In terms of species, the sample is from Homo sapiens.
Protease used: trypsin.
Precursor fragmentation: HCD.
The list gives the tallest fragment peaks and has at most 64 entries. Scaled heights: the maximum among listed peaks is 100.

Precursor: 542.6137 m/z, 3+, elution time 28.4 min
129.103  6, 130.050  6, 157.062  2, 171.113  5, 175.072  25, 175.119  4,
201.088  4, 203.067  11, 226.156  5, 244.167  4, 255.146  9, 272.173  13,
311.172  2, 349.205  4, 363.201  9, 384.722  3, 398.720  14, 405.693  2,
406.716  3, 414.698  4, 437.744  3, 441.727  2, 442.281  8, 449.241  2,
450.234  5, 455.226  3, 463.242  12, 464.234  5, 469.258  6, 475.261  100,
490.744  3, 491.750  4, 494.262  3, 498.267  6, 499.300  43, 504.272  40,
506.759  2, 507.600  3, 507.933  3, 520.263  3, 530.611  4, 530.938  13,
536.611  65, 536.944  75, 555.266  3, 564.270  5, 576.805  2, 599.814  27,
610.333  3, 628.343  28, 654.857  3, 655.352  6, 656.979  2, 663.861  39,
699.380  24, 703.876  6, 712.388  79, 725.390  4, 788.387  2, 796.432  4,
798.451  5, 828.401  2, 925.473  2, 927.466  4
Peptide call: DSPKDREVAEGGLPR
Confidence in the match: high, 99%
Theoretical neutral mass: 1624.8169 Da; Explained intensity: 81%; Bond coverage: 11 of 14; Protein's organism: Homo sapiens; Stretches of unproven order: D5-E7, G12-L13
Fragment ions: int. VA (171.11), a2 (175.07), y1 (175.12), int. AE (201.09), b2 (203.07), int. PK (226.16), y2-NH3 (255.15), y2 (272.17), b7-H2O²⁺ (405.69), b7²⁺ (414.70), y4 (442.28), b8-H2O²⁺ (455.23), b8²⁺ (464.23), y13³⁺ (475.26), b9-H2O²⁺ (490.74), y5 (499.30), y14³⁺ (504.27), precursor-H2O³⁺ (536.61), precursor-NH3³⁺ (536.94), b10-H2O²⁺ (555.27), b10²⁺ (564.27), y11²⁺ (599.81), y6-H2O (610.33), y6 (628.34), y12-H2O²⁺ (654.86), y12-NH3²⁺ (655.35), y12²⁺ (663.86), y7 (699.38), y13-NH3²⁺ (703.88), y13²⁺ (712.39), y8 (798.45)